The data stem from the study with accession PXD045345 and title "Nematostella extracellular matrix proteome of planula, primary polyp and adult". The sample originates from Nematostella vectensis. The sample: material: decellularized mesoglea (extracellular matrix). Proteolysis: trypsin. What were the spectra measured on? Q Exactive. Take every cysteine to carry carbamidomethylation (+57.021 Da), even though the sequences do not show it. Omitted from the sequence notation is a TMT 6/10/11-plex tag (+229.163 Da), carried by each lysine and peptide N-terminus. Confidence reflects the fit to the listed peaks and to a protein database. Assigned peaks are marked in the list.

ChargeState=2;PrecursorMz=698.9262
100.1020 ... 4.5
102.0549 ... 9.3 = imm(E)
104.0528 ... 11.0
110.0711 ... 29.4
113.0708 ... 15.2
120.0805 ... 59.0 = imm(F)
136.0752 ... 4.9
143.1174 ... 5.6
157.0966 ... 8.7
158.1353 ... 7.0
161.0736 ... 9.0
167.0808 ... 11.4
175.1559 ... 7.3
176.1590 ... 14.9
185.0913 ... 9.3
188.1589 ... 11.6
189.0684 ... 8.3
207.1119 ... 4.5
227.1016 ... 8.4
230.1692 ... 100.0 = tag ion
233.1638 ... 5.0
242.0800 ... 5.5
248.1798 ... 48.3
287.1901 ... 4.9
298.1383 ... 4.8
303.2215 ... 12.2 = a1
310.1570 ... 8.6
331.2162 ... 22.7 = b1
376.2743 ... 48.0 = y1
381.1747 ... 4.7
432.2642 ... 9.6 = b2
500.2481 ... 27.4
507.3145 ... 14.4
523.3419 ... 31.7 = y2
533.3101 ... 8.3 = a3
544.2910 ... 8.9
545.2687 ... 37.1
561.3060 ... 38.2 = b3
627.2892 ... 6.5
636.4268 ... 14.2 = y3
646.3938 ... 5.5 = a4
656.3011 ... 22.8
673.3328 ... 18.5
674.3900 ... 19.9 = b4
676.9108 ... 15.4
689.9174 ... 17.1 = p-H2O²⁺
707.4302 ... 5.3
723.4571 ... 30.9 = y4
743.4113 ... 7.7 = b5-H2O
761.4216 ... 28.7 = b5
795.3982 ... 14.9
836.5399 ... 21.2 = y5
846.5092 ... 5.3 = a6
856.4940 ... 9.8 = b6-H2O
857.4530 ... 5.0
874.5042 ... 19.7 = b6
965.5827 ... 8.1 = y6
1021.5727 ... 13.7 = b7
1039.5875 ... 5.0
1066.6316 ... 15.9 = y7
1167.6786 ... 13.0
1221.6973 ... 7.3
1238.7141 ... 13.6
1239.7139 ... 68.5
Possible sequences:
- TTELSLFK | 99%
PTMs: only the fixed ones | Calculated monoisotopic mass: 1395.8379 Da | Mass error: -0.0 ppm | Explained intensity: 51% | Bond coverage: 7 of 7 | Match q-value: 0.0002 | Protein match: V-type proton ATPase subunit S1 (NEMVEDRAFT_v1g243800, A7S9P7) | Location: 314-321 | Organism: Nematostella vectensis | Measured neutral mass: 1395.838 Da | Residues whose order the peaks leave open: none